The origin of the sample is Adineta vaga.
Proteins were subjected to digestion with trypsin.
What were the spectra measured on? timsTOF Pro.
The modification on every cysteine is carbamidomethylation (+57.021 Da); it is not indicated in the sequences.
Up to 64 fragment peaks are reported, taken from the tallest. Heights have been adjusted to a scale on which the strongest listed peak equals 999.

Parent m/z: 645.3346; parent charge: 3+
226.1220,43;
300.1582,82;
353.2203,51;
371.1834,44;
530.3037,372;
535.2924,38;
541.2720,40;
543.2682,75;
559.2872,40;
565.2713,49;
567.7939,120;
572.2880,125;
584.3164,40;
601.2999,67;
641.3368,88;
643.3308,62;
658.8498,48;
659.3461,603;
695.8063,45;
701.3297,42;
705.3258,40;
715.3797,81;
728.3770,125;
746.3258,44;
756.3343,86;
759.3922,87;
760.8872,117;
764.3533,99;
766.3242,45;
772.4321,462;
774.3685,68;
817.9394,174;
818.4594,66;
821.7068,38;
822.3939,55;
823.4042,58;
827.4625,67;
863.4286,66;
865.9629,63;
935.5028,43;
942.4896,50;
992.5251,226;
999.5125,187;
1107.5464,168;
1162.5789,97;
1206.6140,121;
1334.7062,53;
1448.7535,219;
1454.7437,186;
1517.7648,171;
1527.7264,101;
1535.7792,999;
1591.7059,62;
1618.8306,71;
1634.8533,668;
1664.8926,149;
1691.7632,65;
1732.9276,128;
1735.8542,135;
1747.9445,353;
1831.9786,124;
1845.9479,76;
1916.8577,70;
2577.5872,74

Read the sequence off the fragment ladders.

The precursor has m/z 645.3346 and charge 3+, which gives a neutral mass of 1932.982 Da.

y ions in order from the C-terminus, measured from water plus a proton (19.018):
y ion 530.3037: +511.2859 = a gap (residues unknown)
y ion 659.3461: +129.0424 = E
y ion 772.4321: +113.0860 = L/I
y ion 935.5028: +163.0707 = Y
y ion 992.5251: +57.0223 = G
y ion 1107.5464: +115.0213 = D
y ion 1206.6140: +99.0676 = V
y ion 1334.7062: +128.0922 = K
y ion 1448.7535: +114.0473 = N
y ion 1535.7792: +87.0257 = S
y ion 1634.8533: +99.0741 = V
y ion 1747.9445: +113.0912 = L/I
The gap from the last y ion to the whole peptide (MH+) is 186.04, which corresponds to a gap that may be A + D, or E + G (this step gives no order)

Series: b; read from: N-terminus; start: a proton (1.007):
b ion 300.1582: +299.1509 = a gap that may be L/I + W (this step gives no order)
b ion 827.4625: +527.3043 = a gap (residues unknown)
b ion 942.4896: +115.0271 = D
b ion 999.5125: +57.0229 = G
b ion 1162.5789: +163.0664 = Y

Sequence with mass gaps: [186.04]LVSNKVDGYLE[511.2859]. Each L may be isoleucine.

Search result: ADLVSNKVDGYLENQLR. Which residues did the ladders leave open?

186.04 = AD (calculated 186.064)
511.2859 = NQLR (calculated 511.287)
Its calculated mass is 1932.991 Da, and the precursor gives 1932.982.

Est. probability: 99%
Fragment ions: y4 = 530.30, y5 = 659.35, y6 = 772.43, y7 = 935.50, y8 = 992.53, y9 = 1107.55, y10 = 1206.61, y11 = 1334.71, y12 = 1448.75, y13 = 1535.78, y14 = 1634.85, y14^2 = 817.94, y15 = 1747.94, b3 = 300.16, b8 = 827.46, b9 = 942.49, b10 = 999.51, b11 = 1162.58, y5-18 = 641.34, y11-18^2 = 658.85, y13-18 = 1517.76, y13-18^2 = 759.39, y15-17^2 = 865.96, y16-17 = 1845.95